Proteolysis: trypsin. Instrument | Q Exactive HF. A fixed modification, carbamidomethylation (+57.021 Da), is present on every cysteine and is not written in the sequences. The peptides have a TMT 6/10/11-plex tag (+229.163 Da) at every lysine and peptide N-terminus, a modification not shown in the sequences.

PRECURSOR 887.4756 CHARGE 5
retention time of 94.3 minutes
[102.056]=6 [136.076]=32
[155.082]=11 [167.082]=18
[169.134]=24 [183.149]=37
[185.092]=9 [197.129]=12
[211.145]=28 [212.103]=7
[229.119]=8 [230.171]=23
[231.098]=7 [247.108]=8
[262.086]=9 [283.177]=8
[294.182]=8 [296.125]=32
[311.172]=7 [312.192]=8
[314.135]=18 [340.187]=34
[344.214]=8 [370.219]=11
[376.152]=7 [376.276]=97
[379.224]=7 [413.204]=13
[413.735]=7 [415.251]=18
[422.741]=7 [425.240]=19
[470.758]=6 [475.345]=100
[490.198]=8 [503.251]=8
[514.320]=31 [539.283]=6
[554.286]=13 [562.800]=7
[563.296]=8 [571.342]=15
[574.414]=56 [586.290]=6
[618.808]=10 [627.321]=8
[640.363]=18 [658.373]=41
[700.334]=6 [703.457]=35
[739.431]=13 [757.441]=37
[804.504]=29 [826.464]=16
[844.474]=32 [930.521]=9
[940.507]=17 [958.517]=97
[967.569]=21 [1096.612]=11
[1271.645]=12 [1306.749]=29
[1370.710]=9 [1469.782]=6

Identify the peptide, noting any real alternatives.
NAVGSVSNPSEVVGPITCIDSYGGPVIDLPLEYTEVVK, near certain, 99%

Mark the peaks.
y2 = 475.345, b8 = 958.517, y1 = 376.276, y3 = 574.414, b5 = 658.373, int(PI-CO) = 183.149, b6 = 757.441, y4 = 703.457, int(PLE) = 340.187, int(PSE-H2O) = 296.125, b7 = 844.474, imm(Y) = 136.076, b3 = 514.320, y9 = 1306.749, y5 = 804.504, int(PI) = 211.145, int(PV-CO) = 169.134, tag ion = 230.171, y6 = 967.569, int(PVID) = 425.240, b5-H2O = 640.363, int(PSE) = 314.135, int(PS-H2O) = 167.082, b2 = 415.251, b8-H2O = 940.507, b7-H2O = 826.464, b4 = 571.342, int(PSEV) = 413.204, b6-H2O = 739.431, int(PV) = 197.129, b11 = 1271.645, y7 = 1096.612, int(GP) = 155.082, int(TC) = 262.086, int(PS) = 185.092, b12 = 1370.710, a8 = 930.521, int(EV) = 229.119, int(PLEY) = 503.251, int(PIT-H2O) = 294.182, b1 = 344.214, int(PIT) = 312.192, int(TCID) = 490.198, int(NP) = 212.103, int(GGPV) = 311.172, int(TE) = 231.098, b13 = 1469.782, imm(E) = 102.056, int(PITCID) = 700.334

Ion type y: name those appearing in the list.
y1, y2, y3, y4, y5, y6, y7 and y9.

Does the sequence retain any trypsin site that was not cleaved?
Missed cleavages: none.